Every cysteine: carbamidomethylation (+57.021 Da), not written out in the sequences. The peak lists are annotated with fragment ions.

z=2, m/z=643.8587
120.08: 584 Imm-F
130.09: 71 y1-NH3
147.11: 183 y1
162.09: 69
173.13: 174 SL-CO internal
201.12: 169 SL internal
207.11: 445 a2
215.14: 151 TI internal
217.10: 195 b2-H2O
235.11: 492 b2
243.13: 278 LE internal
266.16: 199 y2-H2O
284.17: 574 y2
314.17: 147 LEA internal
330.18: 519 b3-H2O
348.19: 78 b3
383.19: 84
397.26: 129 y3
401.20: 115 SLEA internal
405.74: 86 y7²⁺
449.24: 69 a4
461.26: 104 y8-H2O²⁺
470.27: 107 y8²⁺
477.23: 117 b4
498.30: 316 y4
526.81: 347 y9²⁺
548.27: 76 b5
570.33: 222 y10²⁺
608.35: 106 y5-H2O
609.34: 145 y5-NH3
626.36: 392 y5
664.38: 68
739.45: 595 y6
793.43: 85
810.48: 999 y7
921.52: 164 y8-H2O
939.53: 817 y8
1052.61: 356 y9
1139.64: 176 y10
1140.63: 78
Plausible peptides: {"FSLEALQTIHK": "high"}
Precursor mass error: -0.1 ppm; Share of listed intensity explained: 96%; Bonds covered: 10 of 10; Residues the ladder does not order: none

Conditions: Sample conditions: run type: standard. For these spectra the fragmentation method was HCD. Sample: chemically synthesised peptides.